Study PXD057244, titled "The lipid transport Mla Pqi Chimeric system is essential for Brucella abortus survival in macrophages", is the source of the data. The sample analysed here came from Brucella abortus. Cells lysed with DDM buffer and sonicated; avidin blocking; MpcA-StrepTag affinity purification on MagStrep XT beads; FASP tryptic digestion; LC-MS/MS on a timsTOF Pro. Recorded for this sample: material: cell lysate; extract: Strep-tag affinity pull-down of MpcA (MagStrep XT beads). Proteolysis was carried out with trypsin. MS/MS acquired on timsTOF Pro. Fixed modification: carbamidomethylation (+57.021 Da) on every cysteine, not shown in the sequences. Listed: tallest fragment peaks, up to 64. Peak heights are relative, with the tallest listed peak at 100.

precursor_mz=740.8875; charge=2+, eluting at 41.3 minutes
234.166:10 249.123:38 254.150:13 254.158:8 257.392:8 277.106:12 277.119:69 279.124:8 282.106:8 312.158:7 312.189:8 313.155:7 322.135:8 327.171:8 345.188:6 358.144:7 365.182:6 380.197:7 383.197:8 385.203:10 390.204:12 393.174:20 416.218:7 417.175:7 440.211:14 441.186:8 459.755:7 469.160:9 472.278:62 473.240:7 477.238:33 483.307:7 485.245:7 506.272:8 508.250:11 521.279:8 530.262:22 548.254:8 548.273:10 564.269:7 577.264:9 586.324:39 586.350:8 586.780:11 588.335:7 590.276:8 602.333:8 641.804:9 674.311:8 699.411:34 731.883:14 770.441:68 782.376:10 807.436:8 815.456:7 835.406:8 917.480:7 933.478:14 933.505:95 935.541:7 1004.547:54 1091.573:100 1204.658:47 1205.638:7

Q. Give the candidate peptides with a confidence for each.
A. FELSAYALNPDIK 0.99

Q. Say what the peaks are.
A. a2 = 249.123, b2 = 277.119, b3 = 390.204, y4 = 472.278, b4 = 477.238, b5-H2O = 530.262, b5 = 548.273, y5 = 586.324, y6 = 699.411, p-H2O++ = 731.883, y7 = 770.441, b7 = 782.376, y8 = 933.505, y9 = 1004.547, y10 = 1091.573, y11 = 1204.658

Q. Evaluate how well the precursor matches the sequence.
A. Taking 740.8877 as the calculated m/z, the error equals -0.3 ppm.

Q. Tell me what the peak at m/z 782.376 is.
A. Peak at m/z 782.376, assigned b7: the first 7 residues (FELSAYA), charge 1+.

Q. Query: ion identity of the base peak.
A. m/z 1091.573 represents y10, namely the last 10 residues (SAYALNPDIK), charge 1+.

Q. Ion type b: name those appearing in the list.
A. b2, b3, b4, b5 and b7.